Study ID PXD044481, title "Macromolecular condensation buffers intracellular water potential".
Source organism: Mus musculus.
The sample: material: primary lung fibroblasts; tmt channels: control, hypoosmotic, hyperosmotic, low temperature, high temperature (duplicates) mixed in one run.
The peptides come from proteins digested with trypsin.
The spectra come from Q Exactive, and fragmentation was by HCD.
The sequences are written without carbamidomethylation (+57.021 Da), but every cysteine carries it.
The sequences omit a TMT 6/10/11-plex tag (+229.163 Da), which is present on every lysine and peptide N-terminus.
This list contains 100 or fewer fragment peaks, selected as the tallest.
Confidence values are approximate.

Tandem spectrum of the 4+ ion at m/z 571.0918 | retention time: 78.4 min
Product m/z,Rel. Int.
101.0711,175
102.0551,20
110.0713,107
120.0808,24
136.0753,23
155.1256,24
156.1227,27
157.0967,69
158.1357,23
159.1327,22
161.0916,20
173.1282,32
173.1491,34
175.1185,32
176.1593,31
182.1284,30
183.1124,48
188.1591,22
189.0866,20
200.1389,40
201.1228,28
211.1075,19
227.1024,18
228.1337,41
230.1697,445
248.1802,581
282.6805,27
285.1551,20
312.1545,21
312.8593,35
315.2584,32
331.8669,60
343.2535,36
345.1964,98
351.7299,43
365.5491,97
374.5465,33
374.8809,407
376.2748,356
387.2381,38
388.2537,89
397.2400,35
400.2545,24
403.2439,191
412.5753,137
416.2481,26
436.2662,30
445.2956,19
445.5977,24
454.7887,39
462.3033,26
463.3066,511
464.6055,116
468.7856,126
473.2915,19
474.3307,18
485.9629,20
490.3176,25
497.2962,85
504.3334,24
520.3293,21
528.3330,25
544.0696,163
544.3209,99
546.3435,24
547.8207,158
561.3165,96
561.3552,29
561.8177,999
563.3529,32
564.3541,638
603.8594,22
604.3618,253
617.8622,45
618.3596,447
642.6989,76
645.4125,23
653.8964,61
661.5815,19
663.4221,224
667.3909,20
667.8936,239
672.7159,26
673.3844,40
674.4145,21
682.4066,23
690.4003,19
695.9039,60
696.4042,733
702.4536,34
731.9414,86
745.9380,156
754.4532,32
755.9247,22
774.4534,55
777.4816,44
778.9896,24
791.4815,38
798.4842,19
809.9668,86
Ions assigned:
mz,ion
376.27,y1
463.31,y2
564.35,y3
282.68,y3^2
663.42,y4
791.48,y5
345.20,b1
702.45,b2
351.73,b2^2
400.25,b3^2
468.79,b4^2
312.86,b4^3
497.30,b5^2
331.87,b5^3
561.82,b6^2
374.88,b6^3
618.36,b7^2
412.58,b7^3
667.89,b8^2
445.60,b8^3
696.40,b9^2
464.61,b9^3
745.94,b10^2
809.97,b11^2
445.30,y2-H2O
546.34,y3-H2O
645.41,y4-H2O
774.45,y5-NH3
387.24,y5-H2O^2
157.10,int VG
161.09,int TS-CO
173.13,int VT-CO
183.11,int VT-H2O
189.09,int TS
200.14,int VQ-CO
201.12,int VT
228.13,int VQ
285.16,int GVQ
101.07,Imm-Q
102.06,Imm-E
110.07,Imm-H
230.17,cleaved tag
Peptide candidates: {"DKPHGEIVGVQVTSK": 0.99}
Calculated mass: 2280.3410 Da
Precursor mass error: -1.3 ppm
Matched intensity: 68%
Bonds covered: 14 of 14
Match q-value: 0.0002
From protein: Sterile alpha motif domain-containing protein 9-like (Samd9l, Q69Z37)
Organism: Mus musculus
Neutral mass: 2280.338 Da